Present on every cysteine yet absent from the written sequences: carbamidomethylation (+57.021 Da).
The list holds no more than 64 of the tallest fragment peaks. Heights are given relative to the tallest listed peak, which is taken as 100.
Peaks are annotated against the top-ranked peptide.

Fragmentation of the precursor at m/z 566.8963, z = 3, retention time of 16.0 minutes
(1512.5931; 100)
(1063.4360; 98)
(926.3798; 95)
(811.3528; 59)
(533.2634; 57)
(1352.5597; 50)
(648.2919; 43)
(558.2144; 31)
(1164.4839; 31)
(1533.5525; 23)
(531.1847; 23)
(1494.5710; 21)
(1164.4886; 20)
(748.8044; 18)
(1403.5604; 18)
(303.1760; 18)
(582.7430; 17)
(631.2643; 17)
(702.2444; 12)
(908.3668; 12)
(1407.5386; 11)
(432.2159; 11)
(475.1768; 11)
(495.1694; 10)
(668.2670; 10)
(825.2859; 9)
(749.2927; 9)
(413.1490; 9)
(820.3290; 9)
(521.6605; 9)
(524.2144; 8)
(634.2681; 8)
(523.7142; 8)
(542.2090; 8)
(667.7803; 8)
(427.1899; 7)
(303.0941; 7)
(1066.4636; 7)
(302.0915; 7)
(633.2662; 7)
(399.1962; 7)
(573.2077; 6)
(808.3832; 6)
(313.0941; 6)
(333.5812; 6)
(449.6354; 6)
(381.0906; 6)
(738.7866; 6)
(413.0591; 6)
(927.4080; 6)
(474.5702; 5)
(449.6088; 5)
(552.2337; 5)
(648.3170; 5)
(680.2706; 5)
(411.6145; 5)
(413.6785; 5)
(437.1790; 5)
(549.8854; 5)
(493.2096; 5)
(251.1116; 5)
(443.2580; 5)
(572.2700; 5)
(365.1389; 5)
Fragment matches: y2 at 303.18, y3 at 432.22, y4 at 533.26, y5 at 648.29, y6 at 811.35, y7 at 926.38, y8 at 1063.44, y9 at 1164.49, y9(2+) at 582.74, y10(2+) at 633.27, y11 at 1352.56, y12 at 1512.59, y5-NH3 at 631.26, y7-H2O at 908.37, y8-NH3(2+) at 523.71, y11-H2O(2+) at 667.78, y11-NH3(2+) at 668.27, y12-H2O at 1494.57, internal STTH at 427.19, internal DYDT at 495.17, y8-NH3(2+)+i at 524.21
First choice: WCSTTHDYDTEQR - 0.99
Theoretical neutral mass: 1697.6740 Da
Mass error: -4.1 ppm
Intensity explained: 63%
Bond coverage: 11 of 12
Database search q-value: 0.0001
Protein: Fibronectin (fn1b, A0A8C9ZX75)
Position in protein: 421-433
Neutral mass: 1697.667 Da
Order not fixed by the main ion series: Q12-R13

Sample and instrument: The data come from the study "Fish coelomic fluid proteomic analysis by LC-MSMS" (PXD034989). Protease for the digest: trypsin. Source instrument: timsTOF Pro.